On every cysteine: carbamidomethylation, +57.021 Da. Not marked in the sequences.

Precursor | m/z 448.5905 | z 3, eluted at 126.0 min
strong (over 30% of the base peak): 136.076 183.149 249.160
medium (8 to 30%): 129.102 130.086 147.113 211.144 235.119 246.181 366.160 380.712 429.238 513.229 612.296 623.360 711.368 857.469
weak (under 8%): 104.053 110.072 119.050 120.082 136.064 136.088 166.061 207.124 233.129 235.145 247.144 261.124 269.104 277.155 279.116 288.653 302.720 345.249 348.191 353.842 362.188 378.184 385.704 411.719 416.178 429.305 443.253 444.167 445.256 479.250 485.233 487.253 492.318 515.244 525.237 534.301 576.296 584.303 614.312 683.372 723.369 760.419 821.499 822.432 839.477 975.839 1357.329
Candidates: {"IYPLPHMFVVK": "firm"}
Precursor mass error: +1.9 ppm
Explained intensity: 90%
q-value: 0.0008
Neutral mass: 1342.750 Da
Order taken from the database: I1-Y2, P3-L4
Assignments:
104.053  immonium M
110.072  immonium H
120.082  immonium F
129.102  y1-H2O
130.086  y1-NH3
136.076  immonium Y
147.113  y1
183.149  internal PL-CO
207.124  internal PH-CO
211.144  internal PL
233.129  internal YP-CO
235.119  internal PH
246.181  y2
247.144  internal FV
249.160  a2
261.124  internal YP
269.104  internal HM
277.155  b2
279.116  internal MF
345.249  y3
366.160  internal PHM
378.184  internal MFV
380.712  y6^2
416.178  internal HMF
429.238  y7^2
445.256  internal PLPH
492.318  y4
513.229  internal PHMF
515.244  internal HMFV
534.301  y9^2
576.296  internal PLPHM
612.296  internal PHMFV
623.360  y5
711.368  internal PHMFVV
723.369  internal PLPHMF
760.419  y6
857.469  y7

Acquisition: Organisms in this study: Caenorhabditis elegans and Homo sapiens. The digest was prepared with trypsin. The spectra come from Q Exactive HF, and fragmentation was by HCD.